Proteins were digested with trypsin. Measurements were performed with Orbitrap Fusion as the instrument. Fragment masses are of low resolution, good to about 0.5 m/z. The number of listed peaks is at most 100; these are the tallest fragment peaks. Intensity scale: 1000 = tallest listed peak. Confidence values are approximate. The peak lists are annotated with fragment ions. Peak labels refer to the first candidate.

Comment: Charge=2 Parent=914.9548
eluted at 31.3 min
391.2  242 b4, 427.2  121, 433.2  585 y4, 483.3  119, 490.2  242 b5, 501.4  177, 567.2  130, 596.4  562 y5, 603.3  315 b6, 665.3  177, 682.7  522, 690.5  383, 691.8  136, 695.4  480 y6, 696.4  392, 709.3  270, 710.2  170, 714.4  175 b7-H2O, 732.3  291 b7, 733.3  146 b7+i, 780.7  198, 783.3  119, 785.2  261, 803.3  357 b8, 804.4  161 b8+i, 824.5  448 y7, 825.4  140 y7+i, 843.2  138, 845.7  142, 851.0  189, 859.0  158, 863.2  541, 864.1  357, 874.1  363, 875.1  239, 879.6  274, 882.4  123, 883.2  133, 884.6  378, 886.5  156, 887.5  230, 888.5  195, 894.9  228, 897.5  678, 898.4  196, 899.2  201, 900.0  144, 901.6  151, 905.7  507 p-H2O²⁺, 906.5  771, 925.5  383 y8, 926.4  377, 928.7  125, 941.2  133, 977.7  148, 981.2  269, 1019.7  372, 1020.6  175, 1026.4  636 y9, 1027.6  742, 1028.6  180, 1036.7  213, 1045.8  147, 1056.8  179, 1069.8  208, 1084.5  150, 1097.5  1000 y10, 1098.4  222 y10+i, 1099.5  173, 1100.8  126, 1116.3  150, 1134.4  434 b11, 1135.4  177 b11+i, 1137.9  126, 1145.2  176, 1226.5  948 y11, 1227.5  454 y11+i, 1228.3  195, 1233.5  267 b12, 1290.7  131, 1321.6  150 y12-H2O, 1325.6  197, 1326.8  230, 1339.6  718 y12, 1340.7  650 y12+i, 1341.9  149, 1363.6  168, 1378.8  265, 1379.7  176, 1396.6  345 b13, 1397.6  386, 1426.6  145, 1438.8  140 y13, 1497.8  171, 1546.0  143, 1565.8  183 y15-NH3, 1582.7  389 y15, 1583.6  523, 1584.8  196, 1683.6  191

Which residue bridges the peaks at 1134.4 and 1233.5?
The interval measures 99.1 and matches valine (V), residue mass 99.1.

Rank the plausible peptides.
VM[Oxidation]SGVLEATTEVYNATK
Confidence: firm, 99%

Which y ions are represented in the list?
y4, y5, y6, y7, y8, y9, y10, y11, y12, y13 and y15.

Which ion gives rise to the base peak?
The ion y10 accounts for m/z 1097.5: the last 10 residues (ATTEVYNATK), charge 1+.